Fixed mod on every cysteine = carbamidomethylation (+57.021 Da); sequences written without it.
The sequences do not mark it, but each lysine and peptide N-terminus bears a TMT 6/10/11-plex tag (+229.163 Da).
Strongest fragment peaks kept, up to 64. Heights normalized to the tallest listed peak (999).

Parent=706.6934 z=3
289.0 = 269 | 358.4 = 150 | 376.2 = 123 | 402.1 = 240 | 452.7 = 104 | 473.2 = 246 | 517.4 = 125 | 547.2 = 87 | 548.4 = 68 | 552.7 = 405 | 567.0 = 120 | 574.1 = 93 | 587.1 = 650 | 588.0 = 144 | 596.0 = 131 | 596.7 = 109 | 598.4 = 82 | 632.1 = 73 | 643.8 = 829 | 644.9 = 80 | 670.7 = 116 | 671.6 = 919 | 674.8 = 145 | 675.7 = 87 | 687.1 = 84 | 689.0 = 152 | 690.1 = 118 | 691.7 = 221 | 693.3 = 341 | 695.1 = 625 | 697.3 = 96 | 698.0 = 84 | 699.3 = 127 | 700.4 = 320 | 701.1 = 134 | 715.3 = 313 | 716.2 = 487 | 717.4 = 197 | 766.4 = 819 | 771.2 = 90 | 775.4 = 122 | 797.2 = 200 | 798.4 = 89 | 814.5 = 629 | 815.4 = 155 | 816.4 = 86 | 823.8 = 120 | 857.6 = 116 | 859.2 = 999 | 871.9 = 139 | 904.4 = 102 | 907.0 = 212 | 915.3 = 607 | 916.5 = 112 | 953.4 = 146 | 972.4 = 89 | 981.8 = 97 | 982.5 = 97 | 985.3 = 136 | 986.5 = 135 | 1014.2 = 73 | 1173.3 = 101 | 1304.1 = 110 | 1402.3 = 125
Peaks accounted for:
* 289.0 = y2
* 402.1 = y3
* 473.2 = y4
* 587.1 = y5
* 700.4 = y6
* 814.5 = y7
* 1014.2 = y9
* 775.4 = b6
* 904.4 = b7
* 552.7 = b9++
* 596.7 = b10++
* 766.4 = b13++
* 859.2 = b15++
* 915.3 = b16++
* 972.4 = b17++
* 797.2 = y7-NH3
* 643.8 = b11-H2O++
* 588.0 = y5 13C
* 798.4 = y7-NH3 13C
* 815.4 = y7 13C
Match: SGGQSEEEASLNLNAINR
Posterior probability: 99%
Modified residues: only the fixed ones | Mass error: +1.5 ppm | Matched intensity: 49% | Protein's organism: Mus musculus | Precursor neutral mass: 2117.058 Da | Residues whose order the peaks leave open: S1-E6, E8-A9

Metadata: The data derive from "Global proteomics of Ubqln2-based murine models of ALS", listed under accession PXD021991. The study covers Homo sapiens and Mus musculus. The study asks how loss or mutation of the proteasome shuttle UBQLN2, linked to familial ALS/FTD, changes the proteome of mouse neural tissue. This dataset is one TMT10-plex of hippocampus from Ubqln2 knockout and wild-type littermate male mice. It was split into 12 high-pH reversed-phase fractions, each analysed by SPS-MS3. Sample conditions: material: hippocampus; tmt channels: Ubqln2 knockout and wild type littermates mixed; method: TMT10-plex SPS-MS3, Orbitrap Fusion; fraction: 7. Digested with trypsin. Fragmentation | CID. Fragment m/z values are accurate only to about 0.5.